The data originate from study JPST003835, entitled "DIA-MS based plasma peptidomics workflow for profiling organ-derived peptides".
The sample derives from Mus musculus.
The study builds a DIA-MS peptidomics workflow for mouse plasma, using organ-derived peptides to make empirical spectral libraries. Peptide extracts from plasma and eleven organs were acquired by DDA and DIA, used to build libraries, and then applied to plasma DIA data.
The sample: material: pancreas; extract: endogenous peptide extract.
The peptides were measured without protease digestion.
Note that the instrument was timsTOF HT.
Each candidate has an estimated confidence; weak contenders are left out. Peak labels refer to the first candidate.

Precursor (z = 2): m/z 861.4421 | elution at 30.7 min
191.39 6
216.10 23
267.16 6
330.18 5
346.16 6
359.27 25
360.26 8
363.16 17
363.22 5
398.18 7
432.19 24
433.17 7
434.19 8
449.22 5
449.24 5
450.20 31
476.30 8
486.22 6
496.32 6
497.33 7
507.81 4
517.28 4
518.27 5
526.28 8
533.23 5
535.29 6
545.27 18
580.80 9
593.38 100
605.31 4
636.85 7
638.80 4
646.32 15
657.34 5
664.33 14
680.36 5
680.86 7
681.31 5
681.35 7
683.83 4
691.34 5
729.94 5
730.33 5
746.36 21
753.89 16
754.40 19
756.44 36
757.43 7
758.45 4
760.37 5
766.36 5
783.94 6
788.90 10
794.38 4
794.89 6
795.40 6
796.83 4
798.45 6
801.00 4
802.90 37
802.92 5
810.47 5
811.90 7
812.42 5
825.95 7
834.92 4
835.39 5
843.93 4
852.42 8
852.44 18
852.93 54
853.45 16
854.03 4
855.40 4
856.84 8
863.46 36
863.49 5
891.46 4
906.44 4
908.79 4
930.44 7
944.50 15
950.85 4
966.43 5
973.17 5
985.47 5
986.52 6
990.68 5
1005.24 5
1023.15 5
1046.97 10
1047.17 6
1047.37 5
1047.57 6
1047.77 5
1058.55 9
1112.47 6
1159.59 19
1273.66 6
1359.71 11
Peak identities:
359.27,y3 +KLV
496.32,y4 +H
593.38,y5 +P
756.44,y6 +Y
944.50,y8 +GM
1058.55,y9 +N
1159.59,y10 +T
636.85,y11++ +L
1359.71,y12 +S
680.36,y12++
753.89,y13++ +F
216.10,b2 +SQ
363.16,b3 +F
450.20,b4 +S
664.33,b6 +LT
835.39,b8 +NG
966.43,b9 +M
746.36,b13++
802.90,b14++ +L
432.19,b4-H2O
433.17,b4-NH3
545.27,b5-H2O
646.32,b6-H2O
760.37,b7-H2O
1112.47,b10-NH3
794.38,b14-NH3++
852.44,p-H2O++
852.93,p-NH3++
398.18,int YPH
449.24,int FSLT
476.30,int PHKL
526.28,int YPHK
680.86,y12++ iso1
754.40,y13++ iso1
794.89,b14-NH3++ iso1
Putative peptide: SQFSLTNGMYPHKLV, very strong
Mods: none
Theoretical neutral mass: 1720.8607 Da
Precursor error: +5.2 ppm
Cleavages seen: 13 of 14
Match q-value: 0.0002
Source protein: Large ribosomal subunit protein eL6 (Rpl6, P47911)
Residues: 281-295
Species: Mus musculus